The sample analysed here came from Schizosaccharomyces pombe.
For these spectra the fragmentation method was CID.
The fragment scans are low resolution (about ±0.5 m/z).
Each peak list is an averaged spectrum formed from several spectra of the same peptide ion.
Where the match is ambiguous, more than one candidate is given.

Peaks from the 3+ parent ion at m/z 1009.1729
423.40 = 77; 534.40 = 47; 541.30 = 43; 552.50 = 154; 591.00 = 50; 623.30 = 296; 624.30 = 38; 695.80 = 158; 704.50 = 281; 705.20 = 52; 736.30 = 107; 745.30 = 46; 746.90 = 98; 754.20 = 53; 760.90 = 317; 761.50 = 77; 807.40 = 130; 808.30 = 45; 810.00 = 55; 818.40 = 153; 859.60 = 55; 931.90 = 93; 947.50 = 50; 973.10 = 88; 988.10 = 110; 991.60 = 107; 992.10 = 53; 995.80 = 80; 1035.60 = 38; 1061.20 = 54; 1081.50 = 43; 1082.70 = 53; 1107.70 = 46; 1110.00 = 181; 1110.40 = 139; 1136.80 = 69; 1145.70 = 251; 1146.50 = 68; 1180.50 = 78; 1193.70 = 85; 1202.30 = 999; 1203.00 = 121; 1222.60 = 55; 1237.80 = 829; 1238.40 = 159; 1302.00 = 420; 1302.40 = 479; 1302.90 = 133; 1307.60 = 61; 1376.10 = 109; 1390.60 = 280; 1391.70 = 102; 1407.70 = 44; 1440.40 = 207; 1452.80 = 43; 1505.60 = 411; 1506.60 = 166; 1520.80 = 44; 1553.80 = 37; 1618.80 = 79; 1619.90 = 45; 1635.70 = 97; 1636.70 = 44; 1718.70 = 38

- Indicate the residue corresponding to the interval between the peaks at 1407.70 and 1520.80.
  For a gap of 113.10, the match is leucine or isoleucine (L/I), with residue mass 113.08.

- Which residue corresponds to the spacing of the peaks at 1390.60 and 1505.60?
  Taking the difference yields 115.00, in agreement with aspartate (D), residue mass 115.03.

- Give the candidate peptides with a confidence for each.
  HYIPEVENVVQVLDPEEEVAIAEFEK
Probability correct: 99%

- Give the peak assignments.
  541.30 (b9++), 591.00 (b10++), 623.30 (y5), 624.30 (y5 M+1), 695.80 (y12++), 704.50 (b12++), 736.30 (y6), 760.90 (b13++), 807.40 (y7), 808.30 (y7 M+1), 818.40 (b14++), 859.60 (y15++), 931.90 (b16++), 973.10 (y17++), 995.80 (b17++), 1035.60 (y9), 1081.50 (b9), 1110.00 (b19++), 1145.70 (b20++), 1180.50 (b10), 1193.70 (y21++), 1202.30 (b21++), 1237.80 (b22++), 1302.40 (b23++), 1376.10 (b24++), 1390.60 (y12), 1391.70 (y12 M+1), 1407.70 (b12), 1440.40 (b25++), 1505.60 (y13), 1506.60 (y13 M+1), 1520.80 (b13), 1635.70 (b14), 1636.70 (b14 M+1)

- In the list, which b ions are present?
  b9, b10, b12, b13, b14, b16, b17, b19, b20, b21, b22, b23, b24 and b25.

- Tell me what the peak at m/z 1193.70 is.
  m/z 1193.70 represents y21++, namely the last 21 residues (VENVVQVLDPEEEVAIAEFEK), charge 2+.

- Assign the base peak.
  Peak at m/z 1202.30, assigned b21++: the first 21 residues (HYIPEVENVVQVLDPEEEVAI), charge 2+.